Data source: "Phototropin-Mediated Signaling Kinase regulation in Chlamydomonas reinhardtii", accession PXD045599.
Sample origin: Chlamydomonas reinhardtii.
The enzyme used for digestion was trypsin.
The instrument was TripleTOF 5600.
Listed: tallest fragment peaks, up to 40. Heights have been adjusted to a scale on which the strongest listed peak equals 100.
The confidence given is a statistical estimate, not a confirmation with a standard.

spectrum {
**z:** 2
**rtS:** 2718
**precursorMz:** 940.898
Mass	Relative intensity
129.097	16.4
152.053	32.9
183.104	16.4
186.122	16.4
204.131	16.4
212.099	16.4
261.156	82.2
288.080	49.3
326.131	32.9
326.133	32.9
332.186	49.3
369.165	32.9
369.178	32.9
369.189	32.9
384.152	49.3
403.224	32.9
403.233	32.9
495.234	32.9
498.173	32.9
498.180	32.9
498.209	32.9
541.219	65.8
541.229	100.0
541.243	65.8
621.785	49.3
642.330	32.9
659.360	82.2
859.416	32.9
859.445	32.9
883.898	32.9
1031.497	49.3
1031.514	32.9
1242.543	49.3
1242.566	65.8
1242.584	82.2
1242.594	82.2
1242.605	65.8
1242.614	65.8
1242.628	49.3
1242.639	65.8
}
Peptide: AS[Phospho]LDGDPNGDAEANAAAGGK
P(correct): 0.90
Runners-up: none
PTMs: phosphorylation on S2 | Formula: C71H114N23O35P | Monoisotopic mass: 1879.7585 Da | Share of listed intensity explained: 38% | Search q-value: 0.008 | Measured neutral mass: 1879.781 Da | Residues the ladder does not order: A1-D6, P7-D10, A11-E12, A13-A15, G19-K20
Peaks accounted for:
  204.13 y2
  261.16 y3
  332.19 y4
  403.23 y5
  659.36 y8
  859.42 y10
  1242.57 y14
  621.79 y14++
  186.12 y2-H2O
  642.33 y8-NH3
  369.18 b4-H3PO4
  541.23 b6-H3PO4
  288.08 internal DGD
  384.15 internal GDPN